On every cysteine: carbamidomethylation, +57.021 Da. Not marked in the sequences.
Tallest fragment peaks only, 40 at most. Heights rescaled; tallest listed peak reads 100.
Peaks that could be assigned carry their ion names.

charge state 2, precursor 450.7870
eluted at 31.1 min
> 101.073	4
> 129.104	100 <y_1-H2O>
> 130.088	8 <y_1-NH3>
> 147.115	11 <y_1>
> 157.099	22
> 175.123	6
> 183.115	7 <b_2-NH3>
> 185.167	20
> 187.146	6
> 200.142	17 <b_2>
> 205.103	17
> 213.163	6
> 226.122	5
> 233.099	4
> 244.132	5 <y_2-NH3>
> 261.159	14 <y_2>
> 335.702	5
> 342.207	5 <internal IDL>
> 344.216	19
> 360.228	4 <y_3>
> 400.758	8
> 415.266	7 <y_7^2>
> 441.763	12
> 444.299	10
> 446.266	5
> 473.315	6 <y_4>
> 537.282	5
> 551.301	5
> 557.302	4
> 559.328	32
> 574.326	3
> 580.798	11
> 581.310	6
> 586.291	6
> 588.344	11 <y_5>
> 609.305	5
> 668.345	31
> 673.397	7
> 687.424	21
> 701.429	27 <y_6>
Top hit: AKIDLVNK (prob. 99%)
PTMs: none | Formula: C40H73N11O12 | Monoisotopic mass: 899.5440 Da | Mass error: +17.1 ppm | Bond coverage: 7 of 7 | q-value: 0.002 | Source protein: 3-deoxy-D-arabino-heptulosonate 7-phosphate synthase chorismate mutase-isozyme 3 (aroX, A0A1D2KA86) | Residues: 11-18 | Neutral mass: 899.559 Da | Order taken from the database: none

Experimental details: The sample: material: bacterial cells; medium: meat simulation medium; time: exponential growth phase. Proteolysis was carried out with trypsin. Fragmentation by HCD; spectra measured on Q Exactive HF-X.